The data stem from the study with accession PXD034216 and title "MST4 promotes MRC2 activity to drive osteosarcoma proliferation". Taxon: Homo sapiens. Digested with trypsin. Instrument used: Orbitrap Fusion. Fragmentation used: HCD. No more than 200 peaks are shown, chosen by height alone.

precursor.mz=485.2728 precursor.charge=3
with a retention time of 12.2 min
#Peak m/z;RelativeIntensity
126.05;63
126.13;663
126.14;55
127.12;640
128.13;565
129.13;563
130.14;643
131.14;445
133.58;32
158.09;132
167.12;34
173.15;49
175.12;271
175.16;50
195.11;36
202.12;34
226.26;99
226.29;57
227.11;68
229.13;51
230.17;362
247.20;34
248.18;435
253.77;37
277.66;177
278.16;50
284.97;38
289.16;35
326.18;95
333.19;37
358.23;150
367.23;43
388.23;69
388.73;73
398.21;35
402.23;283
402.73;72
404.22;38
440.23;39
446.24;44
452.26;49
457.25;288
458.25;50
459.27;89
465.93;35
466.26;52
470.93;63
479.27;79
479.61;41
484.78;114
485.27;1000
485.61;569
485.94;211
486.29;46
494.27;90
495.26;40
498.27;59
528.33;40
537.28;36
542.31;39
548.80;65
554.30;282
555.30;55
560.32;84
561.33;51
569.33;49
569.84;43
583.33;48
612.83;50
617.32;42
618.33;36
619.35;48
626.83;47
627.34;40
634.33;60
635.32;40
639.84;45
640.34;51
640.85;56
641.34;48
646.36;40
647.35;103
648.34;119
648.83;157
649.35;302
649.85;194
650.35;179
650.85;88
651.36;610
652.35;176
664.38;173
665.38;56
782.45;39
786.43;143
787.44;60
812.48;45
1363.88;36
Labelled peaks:
y(1) +R: 175.12
y(3) +GG: 289.16
y(5) +PA: 457.25
y(5)++: 229.13
y(6) +P: 554.30
y(6)++: 277.66
y(7) +P: 651.36
y(7)++: 326.18
y(10)++ +TSR: 498.27
y(11)++ +T: 548.80
b(1) +[TMT6plex]-Q: 358.23
b(2) +T: 459.27
b(3) +T: 560.32
b(4) +S: 647.35
b(5)++ +R: 402.23
b(9)++: 583.33
b(11)++ +GG: 640.34
y(1)-NH3: 158.09
y(5)-NH3: 440.23
y(6)-NH3: 537.28
y(7)-NH3: 634.33
b(3)-H2O: 542.31
b(5)-NH3: 786.43
precursor-H2O+++: 479.27
precursor+++: 485.27
internal PP-CO: 167.12
internal PP: 195.11
intact tag: 230.17
reporter: 126.13
reporter: 127.12
reporter: 128.13
reporter: 129.13
reporter: 130.14
reporter: 131.14
y(6)++ M+1: 278.16
b(5)++ M+1: 402.73
y(5) M+1: 458.25
precursor-H2O+++ M+1: 479.61
precursor+++ M+1: 485.61
precursor+++ M+2: 485.94
y(6) M+1: 555.30
b(3) M+1: 561.33
y(7) M+1: 652.35
b(5)-NH3 M+1: 787.44
First choice: [TMT6plex]-QTTSRPPPAGGR [confident, 99%]
Molecular formula: C58[13C]4H105N20[15N]O19
Calculated mass: 1452.8000 Da
Error: -2.4 ppm
Species: Homo sapiens
Measured neutral mass: 1452.797 Da